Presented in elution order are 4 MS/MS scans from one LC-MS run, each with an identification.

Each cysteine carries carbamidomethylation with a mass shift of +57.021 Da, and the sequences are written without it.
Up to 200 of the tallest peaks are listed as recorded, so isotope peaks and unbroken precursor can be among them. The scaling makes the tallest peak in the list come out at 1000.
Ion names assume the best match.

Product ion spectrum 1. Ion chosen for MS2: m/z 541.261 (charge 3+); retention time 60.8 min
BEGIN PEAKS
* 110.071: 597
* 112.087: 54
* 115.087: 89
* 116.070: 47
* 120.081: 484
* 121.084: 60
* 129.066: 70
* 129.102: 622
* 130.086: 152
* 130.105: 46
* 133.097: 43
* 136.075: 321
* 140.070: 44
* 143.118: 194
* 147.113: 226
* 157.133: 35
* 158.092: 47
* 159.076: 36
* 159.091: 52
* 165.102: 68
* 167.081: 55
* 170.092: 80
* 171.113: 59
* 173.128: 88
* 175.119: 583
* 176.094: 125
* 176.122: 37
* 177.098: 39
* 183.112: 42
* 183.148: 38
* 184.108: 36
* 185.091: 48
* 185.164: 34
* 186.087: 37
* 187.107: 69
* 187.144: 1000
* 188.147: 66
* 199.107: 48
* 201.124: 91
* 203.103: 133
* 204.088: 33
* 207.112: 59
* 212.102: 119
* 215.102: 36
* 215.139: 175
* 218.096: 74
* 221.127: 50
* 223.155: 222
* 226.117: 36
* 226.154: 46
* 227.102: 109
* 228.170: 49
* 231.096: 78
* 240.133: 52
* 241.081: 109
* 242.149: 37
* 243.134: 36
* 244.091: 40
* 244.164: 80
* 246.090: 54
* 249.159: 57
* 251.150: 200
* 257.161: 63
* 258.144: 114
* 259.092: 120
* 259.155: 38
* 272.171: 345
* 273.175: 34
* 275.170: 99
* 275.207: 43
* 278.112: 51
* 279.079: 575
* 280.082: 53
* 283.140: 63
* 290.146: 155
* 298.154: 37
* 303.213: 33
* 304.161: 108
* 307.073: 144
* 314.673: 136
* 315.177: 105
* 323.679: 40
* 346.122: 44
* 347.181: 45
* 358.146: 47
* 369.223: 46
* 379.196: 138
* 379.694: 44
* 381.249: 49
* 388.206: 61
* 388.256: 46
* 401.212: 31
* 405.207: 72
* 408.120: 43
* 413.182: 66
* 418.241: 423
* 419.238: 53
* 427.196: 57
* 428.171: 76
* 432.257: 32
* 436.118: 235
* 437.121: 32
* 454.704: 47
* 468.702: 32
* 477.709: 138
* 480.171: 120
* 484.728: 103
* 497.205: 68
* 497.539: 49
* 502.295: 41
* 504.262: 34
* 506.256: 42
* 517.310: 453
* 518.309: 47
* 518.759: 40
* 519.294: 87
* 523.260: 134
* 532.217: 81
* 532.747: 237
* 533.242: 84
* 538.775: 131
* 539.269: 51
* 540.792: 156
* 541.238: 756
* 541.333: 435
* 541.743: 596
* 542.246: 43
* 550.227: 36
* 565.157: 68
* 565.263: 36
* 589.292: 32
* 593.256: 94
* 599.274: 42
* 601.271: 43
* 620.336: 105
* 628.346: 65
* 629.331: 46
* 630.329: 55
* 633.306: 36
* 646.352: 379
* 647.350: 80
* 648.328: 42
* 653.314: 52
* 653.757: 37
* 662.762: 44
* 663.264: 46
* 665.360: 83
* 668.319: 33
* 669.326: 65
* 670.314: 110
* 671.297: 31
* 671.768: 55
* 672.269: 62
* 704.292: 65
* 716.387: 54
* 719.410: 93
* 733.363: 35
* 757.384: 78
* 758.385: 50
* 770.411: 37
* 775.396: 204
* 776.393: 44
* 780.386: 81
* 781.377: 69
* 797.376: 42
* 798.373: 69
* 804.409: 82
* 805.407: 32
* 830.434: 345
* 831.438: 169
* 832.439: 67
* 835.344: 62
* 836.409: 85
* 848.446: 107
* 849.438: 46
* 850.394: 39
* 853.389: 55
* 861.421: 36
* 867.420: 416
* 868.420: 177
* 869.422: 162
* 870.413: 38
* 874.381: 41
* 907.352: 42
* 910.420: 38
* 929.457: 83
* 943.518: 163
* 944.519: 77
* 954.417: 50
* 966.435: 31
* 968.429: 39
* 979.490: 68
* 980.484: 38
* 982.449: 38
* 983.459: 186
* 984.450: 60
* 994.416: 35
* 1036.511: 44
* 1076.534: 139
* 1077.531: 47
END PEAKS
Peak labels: y1 = 175.119 | y2 = 303.213 | y3 = 432.257 | y4 = 519.294 | y5 = 620.336 | y6 = 719.410 | y7 = 848.446 | y8 = 979.490 | y9 = 1076.534 | y9(2+) = 538.775 | y10(2+) = 589.292 | b2 = 231.096 | b3 = 346.122 | y1-17 = 158.092 | y7-18 = 830.434 | y11-17(2+) = 630.329 | a2 = 203.103 | immonium R-17 = 112.087 | y1 13C = 176.122 | y7-18 13C = 831.438 | y7-18 13C2 = 832.439 | y9 13C = 1077.531
Peptide call: TEDVTPMEVTSEKR
Conf.: 0.90
Modifications: none
Matched intensity: 12%
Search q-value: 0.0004

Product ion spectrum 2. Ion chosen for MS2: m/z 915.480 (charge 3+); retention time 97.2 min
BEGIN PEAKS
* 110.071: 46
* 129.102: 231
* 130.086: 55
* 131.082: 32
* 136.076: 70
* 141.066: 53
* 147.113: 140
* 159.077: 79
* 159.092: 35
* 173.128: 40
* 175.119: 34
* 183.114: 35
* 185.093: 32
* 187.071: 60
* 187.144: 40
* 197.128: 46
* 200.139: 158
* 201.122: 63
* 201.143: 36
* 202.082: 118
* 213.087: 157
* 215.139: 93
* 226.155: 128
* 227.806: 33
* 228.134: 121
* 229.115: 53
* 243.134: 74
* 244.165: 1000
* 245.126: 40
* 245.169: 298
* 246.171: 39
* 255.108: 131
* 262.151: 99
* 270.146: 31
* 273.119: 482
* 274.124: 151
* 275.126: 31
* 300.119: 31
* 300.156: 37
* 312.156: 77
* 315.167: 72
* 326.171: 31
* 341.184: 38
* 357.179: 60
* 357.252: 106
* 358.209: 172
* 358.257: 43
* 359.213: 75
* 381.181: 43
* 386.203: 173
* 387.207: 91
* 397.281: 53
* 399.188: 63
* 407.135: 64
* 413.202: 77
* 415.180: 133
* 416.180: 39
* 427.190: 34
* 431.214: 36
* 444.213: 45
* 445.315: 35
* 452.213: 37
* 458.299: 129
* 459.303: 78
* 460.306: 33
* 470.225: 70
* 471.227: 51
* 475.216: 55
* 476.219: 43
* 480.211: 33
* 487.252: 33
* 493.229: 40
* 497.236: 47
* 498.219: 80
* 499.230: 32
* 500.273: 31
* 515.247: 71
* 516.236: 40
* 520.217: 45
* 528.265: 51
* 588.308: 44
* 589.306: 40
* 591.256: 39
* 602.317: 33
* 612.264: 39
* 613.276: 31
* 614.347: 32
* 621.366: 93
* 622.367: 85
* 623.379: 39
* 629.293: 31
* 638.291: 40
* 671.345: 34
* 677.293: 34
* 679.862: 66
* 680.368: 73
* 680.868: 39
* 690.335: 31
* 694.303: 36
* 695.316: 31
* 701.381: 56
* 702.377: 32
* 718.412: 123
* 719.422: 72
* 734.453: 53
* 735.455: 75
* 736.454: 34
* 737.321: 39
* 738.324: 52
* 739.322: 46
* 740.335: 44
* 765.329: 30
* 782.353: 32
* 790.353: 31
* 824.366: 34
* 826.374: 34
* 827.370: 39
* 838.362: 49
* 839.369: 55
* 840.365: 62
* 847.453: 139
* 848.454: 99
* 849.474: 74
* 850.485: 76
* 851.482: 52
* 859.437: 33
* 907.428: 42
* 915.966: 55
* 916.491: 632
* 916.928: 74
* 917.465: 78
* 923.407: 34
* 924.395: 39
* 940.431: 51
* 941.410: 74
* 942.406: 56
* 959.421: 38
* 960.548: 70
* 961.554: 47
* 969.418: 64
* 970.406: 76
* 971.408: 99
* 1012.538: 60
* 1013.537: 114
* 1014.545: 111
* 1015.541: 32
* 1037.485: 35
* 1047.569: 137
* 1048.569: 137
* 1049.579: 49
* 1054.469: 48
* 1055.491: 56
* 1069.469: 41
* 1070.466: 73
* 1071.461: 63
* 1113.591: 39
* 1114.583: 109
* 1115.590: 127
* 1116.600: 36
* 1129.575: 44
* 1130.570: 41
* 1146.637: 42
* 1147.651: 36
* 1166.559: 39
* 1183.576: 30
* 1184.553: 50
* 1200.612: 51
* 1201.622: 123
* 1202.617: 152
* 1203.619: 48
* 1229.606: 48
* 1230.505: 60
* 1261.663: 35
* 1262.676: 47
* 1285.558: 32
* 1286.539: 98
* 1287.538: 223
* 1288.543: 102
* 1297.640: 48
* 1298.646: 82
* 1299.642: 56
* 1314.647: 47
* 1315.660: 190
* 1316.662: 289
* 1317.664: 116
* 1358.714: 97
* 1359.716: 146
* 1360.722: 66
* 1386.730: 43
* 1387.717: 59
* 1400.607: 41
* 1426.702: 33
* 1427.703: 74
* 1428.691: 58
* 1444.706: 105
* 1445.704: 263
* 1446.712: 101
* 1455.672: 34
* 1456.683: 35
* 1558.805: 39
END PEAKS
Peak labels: y1 = 147.113 | y4 = 445.315 | y7 = 718.412 | y8 = 847.453 | y10 = 1047.569 | y11 = 1146.637 | y12 = 1261.663 | y13 = 1358.714 | y13(2+) = 679.862 | b2 = 187.071 | b3 = 300.156 | b4 = 415.180 | b5 = 528.265 | b11 = 1129.575 | b13 = 1315.660 | y1-18 = 129.102 | y1-17 = 130.086 | y7-17 = 701.381 | y13-17(2+) = 671.345 | b13-17 = 1298.646 | a2 = 159.077 | a5 = 500.273 | b4 13C = 416.180 | y13(2+) 13C = 680.368 | y13(2+) 13C2 = 680.868 | y7 13C = 719.422 | y8 13C = 848.454 | y10 13C = 1048.569 | y10 13C2 = 1049.579 | b11 13C = 1130.570 | y11 13C = 1147.651 | y12 13C = 1262.676 | b13-17 13C = 1299.642 | b13 13C = 1316.662 | b13 13C2 = 1317.664 | y13 13C = 1359.716 | y13 13C2 = 1360.722
Peptide call: ADLDISGTKVEVSAPDVSIEGSEGKLK
Conf.: 0.90
Modifications: none
Matched intensity: 21%
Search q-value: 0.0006
Probably mixed in: ASNLENSTYDLYTIPK/2 at m/z 914.95, with y2 = 244.165 | b3 = 273.119 | y3 = 357.252 | b4 = 386.203 | y4 = 458.299 | b5 = 515.247 | b6 = 629.293 | y7 = 849.474 | y8 = 1012.538 | y9 = 1113.591 | y10 = 1200.612

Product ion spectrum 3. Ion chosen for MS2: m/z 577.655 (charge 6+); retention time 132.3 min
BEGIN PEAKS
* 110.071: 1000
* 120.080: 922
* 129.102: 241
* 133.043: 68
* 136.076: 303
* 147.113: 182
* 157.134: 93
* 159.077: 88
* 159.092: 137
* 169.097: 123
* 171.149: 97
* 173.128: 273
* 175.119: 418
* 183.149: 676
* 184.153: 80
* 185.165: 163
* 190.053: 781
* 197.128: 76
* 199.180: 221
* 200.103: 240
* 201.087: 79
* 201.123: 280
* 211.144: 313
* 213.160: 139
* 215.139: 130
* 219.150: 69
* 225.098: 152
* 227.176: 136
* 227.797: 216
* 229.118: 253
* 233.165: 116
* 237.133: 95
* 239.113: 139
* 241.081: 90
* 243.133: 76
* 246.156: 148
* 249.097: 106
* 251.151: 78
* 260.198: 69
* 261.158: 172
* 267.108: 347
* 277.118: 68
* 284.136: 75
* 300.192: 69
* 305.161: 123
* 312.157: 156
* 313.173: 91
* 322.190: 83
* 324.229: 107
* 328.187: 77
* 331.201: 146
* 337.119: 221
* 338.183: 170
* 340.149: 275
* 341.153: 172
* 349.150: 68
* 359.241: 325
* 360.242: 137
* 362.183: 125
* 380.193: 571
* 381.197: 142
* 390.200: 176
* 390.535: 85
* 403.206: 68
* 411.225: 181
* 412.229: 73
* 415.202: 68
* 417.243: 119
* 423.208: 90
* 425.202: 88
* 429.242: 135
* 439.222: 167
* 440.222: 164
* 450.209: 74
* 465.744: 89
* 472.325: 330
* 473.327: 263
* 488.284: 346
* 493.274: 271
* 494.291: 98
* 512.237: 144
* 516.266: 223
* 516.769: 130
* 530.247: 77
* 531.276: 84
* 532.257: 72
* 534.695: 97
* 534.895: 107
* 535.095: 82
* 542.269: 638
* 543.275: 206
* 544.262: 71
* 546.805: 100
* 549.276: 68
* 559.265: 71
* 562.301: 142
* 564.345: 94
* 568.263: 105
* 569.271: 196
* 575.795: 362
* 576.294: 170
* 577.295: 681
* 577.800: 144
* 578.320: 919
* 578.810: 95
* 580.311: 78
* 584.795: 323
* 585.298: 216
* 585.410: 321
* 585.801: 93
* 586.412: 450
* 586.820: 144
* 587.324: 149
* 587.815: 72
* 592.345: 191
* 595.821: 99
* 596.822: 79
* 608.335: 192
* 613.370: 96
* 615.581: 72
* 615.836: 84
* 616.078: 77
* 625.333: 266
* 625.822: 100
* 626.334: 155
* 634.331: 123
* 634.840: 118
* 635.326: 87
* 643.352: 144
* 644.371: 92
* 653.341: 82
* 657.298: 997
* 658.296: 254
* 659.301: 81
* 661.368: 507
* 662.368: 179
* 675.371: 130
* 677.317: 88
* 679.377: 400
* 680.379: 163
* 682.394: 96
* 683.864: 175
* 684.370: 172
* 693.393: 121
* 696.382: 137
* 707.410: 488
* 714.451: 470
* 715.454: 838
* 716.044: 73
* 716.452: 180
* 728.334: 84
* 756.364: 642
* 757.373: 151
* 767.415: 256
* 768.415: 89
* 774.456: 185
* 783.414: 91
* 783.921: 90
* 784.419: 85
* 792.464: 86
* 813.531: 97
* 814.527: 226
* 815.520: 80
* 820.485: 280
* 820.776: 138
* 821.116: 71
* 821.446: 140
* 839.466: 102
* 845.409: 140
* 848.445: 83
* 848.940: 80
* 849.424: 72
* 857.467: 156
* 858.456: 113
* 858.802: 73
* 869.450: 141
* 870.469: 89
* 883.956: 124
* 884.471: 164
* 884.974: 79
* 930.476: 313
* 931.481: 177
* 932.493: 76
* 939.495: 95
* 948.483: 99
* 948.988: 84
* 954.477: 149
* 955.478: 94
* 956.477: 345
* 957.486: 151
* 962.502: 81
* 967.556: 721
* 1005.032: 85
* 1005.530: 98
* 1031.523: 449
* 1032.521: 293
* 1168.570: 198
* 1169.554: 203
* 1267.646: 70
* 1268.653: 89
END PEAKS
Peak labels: y1 = 175.119 | y3 = 417.243 | y4 = 488.284 | y5 = 625.333 | y5(2+) = 313.173 | y6 = 696.382 | y7 = 767.415 | y8 = 930.476 | y8(2+) = 465.744 | y9 = 1031.523 | y9(2+) = 516.266 | y10 = 1168.570 | y10(2+) = 584.795 | y10(3+) = 390.200 | y11 = 1267.646 | y11(2+) = 634.331 | y12(2+) = 683.864 | y15(2+) = 848.445 | y16(2+) = 883.956 | y17(2+) = 948.483 | y18(2+) = 1005.032 | y19(3+) = 716.044 | b2 = 267.108 | b3 = 380.193 | b4 = 493.274 | b5 = 592.345 | b6 = 679.377 | b7 = 792.464 | b18(3+) = 661.368 | y10-18(2+) = 575.795 | y11-17(2+) = 625.822 | b2-18 = 249.097 | b3-18 = 362.183 | b7-18 = 774.456 | a2 = 239.113 | internal LVS = 300.192 | internal IPL = 324.229 | internal ISH = 338.183 | immonium H = 110.071 | immonium Y = 136.076 | b3 13C = 381.197 | y10(3+) 13C = 390.535 | y9(2+) 13C = 516.769 | y10-18(2+) 13C = 576.294 | y10(2+) 13C = 585.298 | y10(2+) 13C2 = 585.801 | y5 13C = 626.334 | b6 13C = 680.379 | y12(2+) 13C = 684.370 | y7 13C = 768.415 | y15(2+) 13C = 848.940 | y8 13C = 931.481 | y17(2+) 13C = 948.988 | y18(2+) 13C = 1005.530 | y9 13C = 1032.521 | y11 13C = 1268.653
Peptide call: EHLLVSIPLLISHLEAESIVVHTYAAHALER
Conf.: 0.99
Modifications: none
Matched intensity: 30%
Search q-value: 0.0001

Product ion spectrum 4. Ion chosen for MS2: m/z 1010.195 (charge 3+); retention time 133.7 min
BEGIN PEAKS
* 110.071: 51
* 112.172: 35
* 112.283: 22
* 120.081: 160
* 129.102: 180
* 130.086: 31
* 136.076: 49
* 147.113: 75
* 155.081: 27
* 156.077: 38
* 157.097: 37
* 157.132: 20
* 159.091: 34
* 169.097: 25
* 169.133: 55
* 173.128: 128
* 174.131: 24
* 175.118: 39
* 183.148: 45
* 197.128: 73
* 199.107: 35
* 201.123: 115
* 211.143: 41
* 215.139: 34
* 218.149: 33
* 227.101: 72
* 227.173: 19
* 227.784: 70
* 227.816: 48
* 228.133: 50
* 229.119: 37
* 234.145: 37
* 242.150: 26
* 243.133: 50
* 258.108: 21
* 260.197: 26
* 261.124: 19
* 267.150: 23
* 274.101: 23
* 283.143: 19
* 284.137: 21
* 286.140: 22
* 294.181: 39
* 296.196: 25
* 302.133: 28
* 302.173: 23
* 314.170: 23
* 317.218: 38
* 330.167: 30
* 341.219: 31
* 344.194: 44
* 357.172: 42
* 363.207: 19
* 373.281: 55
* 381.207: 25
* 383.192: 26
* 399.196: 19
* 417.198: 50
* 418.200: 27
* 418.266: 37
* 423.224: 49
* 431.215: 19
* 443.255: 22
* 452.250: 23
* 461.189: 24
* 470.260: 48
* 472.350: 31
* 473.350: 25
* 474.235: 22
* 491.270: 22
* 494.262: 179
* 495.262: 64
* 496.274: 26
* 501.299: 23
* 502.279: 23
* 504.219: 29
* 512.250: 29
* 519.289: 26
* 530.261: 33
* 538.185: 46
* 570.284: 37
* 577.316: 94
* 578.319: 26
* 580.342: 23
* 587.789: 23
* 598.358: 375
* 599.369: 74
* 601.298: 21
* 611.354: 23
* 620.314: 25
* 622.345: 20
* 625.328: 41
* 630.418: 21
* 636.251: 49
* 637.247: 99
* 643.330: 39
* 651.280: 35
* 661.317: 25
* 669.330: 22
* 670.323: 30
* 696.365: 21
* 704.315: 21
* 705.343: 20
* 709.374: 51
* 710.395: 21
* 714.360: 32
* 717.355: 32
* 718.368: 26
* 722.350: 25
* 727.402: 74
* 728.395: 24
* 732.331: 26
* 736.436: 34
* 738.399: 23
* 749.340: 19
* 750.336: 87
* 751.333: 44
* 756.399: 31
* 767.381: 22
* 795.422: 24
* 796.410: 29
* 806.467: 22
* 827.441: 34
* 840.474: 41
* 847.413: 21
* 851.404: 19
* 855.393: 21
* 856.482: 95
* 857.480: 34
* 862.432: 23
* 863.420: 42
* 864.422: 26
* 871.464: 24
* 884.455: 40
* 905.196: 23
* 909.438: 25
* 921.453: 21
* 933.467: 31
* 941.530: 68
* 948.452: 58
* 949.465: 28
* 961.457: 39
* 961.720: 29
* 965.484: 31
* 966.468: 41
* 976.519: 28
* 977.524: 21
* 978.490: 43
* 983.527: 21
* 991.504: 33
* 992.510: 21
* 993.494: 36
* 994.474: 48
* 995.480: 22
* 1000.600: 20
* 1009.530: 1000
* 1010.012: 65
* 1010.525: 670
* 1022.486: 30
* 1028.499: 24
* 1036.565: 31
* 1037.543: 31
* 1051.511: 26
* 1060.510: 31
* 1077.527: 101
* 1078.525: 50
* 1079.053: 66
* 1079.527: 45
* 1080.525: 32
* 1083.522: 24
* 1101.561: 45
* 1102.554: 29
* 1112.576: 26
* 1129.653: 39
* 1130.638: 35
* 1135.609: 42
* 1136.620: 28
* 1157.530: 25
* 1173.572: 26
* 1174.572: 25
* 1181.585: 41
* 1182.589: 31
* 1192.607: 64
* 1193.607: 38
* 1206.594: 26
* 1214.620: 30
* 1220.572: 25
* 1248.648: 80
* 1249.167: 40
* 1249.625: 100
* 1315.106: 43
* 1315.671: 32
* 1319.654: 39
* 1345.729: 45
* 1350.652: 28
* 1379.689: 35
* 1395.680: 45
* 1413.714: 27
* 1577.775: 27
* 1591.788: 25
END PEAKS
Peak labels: y1 = 147.113 | y2 = 218.149 | y3 = 317.218 | y5 = 501.299 | y6 = 598.358 | y7 = 727.402 | y8 = 840.474 | y9 = 941.530 | y10 = 1101.561 | y11 = 1248.648 | y12 = 1395.680 | y14 = 1591.788 | y14(2+) = 796.410 | b6 = 643.330 | b7 = 756.399 | b8 = 827.441 | b9 = 884.455 | b10 = 983.527 | b11 = 1112.576 | y1-18 = 129.102 | y1-17 = 130.086 | y2-17 = 201.123 | y5-18(2+) = 242.150 | y6-18 = 580.342 | y7-18 = 709.374 | b6-18 = 625.328 | b7-18 = 738.399 | a3 = 302.133 | a9 = 856.482 | internal AGV = 228.133 | internal GVE = 286.140 | internal ESL = 330.167 | internal LAGV = 341.219 | internal PVF = 344.194 | internal VPEP = 423.224 | internal PPSVA = 452.250 | internal PEPVFF = 717.355 | immonium F = 120.081 | a9 13C = 857.480
Peptide call: EAESLLLAGVEVPEPVFFCTIEPPSVAK
Conf.: 0.99
Modifications: only the fixed ones
Matched intensity: 23%
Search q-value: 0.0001

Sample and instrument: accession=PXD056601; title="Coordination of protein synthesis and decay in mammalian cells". In terms of species, the sample is from Mus musculus. FASP digestion (TCEP reduction, iodoacetamide alkylation, trypsin/LysC), C18 StageTip desalting; nanoLC on 50 cm C18 column, 150 min gradient, Orbitrap Exploris 480, data-dependent HCD acquisition, label-free quantification. Digestion: trypsin. The spectra come from Orbitrap Exploris 480, and fragmentation was by HCD.